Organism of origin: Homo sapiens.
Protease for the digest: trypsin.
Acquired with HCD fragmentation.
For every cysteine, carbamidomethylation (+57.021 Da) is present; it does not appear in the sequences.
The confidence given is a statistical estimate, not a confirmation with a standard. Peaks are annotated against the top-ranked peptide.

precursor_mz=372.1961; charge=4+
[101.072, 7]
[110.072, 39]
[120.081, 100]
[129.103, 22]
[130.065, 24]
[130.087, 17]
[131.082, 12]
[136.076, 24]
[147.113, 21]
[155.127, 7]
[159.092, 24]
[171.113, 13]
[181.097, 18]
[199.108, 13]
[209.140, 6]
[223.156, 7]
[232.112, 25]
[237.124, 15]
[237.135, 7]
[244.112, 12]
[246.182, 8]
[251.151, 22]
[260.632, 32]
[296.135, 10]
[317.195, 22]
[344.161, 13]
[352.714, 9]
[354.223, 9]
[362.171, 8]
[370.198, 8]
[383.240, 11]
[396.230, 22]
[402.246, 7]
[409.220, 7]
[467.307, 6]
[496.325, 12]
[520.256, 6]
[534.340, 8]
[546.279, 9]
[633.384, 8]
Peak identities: y1 +K at 147.113 | y2 +V at 246.182 | y3 +H at 383.240 | y4 +L at 496.325 | y5 +H at 633.384 | y5++ at 317.195 | y6++ +A at 352.714 | y7++ +S at 396.230 | b2 +PT at 199.108 | b3 +Y at 362.171 | y1-H2O at 129.103 | y1-NH3 at 130.087 | b2-H2O at 181.097 | b3-H2O at 344.161 | a2 at 171.113 | internal HV-CO at 209.140 | internal HL-CO at 223.156 | internal HV at 237.135 | internal HL at 251.151 | internal SAH at 296.135 | internal SAHL at 409.220 | immonium H at 110.072 | immonium F at 120.081 | immonium Y at 136.076 | immonium W at 159.092
Best hit: PTYWFSAHLHVK, 0.99
Modifications: none | Calculated mass: 1484.7565 Da | Precursor mass error: -0.8 ppm | Protein's organism: Homo sapiens